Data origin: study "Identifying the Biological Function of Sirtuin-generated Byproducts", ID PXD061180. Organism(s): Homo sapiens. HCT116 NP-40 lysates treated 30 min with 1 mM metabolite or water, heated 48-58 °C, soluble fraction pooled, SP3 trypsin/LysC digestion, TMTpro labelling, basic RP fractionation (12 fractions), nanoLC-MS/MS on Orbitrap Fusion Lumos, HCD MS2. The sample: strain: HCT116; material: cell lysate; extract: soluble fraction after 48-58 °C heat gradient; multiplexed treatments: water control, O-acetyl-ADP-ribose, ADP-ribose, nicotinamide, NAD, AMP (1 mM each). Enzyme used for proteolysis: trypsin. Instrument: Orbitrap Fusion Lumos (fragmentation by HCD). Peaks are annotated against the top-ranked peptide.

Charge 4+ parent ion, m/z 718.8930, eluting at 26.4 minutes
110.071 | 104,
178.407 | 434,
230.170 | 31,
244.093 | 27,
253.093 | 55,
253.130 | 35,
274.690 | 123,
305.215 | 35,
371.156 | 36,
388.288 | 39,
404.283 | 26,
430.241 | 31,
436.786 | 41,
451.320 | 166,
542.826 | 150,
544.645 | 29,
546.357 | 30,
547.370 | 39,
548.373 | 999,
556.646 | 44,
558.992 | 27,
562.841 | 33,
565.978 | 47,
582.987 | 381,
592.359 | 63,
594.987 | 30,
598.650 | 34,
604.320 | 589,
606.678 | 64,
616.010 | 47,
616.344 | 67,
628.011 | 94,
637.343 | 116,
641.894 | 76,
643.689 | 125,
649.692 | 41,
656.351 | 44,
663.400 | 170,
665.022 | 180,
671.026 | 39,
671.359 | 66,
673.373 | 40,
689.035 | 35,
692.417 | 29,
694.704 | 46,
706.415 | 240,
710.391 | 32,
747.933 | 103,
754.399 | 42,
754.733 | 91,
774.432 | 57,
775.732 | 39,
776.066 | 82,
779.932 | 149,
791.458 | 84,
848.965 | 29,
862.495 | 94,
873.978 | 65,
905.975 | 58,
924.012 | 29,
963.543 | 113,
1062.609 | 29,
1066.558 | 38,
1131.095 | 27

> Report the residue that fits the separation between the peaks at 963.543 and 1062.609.
Gap: 99.066 | Match: valine (V) | Residue mass: 99.068

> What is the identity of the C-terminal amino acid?
The residue is lysine (K).

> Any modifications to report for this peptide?
Yes. On the peptide: a TMTpro tag on the N-terminus, oxidation on M11 and a TMTpro tag on K20.

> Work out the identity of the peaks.
451.320 y1
548.373 y2
274.690 y2 2+
663.400 y3
791.458 y4
862.495 y5
963.543 y6
1062.609 y7
546.357 b2
436.786 b5 2+
542.826 b7 2+
592.359 b8 2+
641.894 b9 2+
706.415 b10 2+
779.932 b11 2+
565.978 b12 3+
905.975 b13 2+
604.320 b13 3+
637.343 b14 3+
671.026 b15 3+
694.704 b16 3+
775.732 b18 3+
774.432 y4-NH3
244.093 int. QD
253.093 int. HD
110.071 imm(H)
305.215 intact tag
671.359 b15 3+ 13C
776.066 b18 3+ 13C

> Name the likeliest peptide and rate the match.
[TMTpro]-QLVARPDVVEM[Oxidation]HDVTAQDPK[TMTpro] (confidence 99%)

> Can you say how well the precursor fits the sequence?
Error +0.7 ppm vs. calculated m/z 718.8925.

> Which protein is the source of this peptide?
Splicing factor 3B subunit 2 (SF3B2, Q13435), residues 467 to 486.

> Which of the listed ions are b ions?
b2, b5, b7, b8, b9, b10, b11, b12, b13, b14, b15, b16 and b18.

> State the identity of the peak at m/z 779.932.
That's b11 2+ at m/z 779.932, in other words the first 11 residues (QLVARPDVVEM), charge 2+.